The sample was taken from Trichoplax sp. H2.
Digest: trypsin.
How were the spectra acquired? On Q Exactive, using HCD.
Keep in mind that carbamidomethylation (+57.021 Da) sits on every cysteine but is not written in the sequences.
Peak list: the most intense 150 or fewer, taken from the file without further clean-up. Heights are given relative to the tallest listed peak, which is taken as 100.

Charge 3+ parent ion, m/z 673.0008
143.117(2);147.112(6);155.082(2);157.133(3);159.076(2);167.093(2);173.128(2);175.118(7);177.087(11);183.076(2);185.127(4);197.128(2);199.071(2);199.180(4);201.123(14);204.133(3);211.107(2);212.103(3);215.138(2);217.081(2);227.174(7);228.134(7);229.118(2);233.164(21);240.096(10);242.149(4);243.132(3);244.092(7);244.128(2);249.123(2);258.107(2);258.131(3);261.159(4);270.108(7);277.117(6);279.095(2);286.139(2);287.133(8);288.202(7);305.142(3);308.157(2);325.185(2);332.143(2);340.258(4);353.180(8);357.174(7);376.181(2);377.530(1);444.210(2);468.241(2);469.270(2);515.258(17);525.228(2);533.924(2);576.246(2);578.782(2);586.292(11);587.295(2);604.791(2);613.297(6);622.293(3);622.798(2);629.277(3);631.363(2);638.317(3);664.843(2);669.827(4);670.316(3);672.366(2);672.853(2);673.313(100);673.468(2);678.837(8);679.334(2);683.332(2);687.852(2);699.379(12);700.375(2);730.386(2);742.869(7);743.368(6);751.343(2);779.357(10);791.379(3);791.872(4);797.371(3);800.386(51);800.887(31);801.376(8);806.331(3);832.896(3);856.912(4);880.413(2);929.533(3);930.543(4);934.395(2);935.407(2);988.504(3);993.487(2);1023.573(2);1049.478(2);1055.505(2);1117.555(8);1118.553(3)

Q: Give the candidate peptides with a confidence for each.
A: {"FIDKDGIHETSLQDIQAS": "firm"}

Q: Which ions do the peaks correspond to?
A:
y2	177.087
y3	305.142
b2	261.159
b3	376.181
b9	1055.505
b10++	578.782
b11++	622.293
b12++	678.837
b13++	742.869
b14++	800.386
b15++	856.912
y2-H2O	159.076
y3-H2O	287.133
b4-NH3++	244.128
b11-H2O++	613.297
b12-H2O++	669.827
b12-NH3++	670.316
b14-H2O++	791.379
b14-NH3++	791.872
a2	233.164
internal DGI	286.139
internal LQD	357.174
b11++ M+1	622.798
b12++ M+1	679.334
b13++ M+1	743.368
b14++ M+1	800.887

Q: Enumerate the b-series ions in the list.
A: b2, b3, b9, b10, b11, b12, b13, b14 and b15.

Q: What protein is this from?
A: Proteasome subunit beta (TRIADDRAFT_50465, B3S239, Trichoplax adhaerens), residues 182 to 199.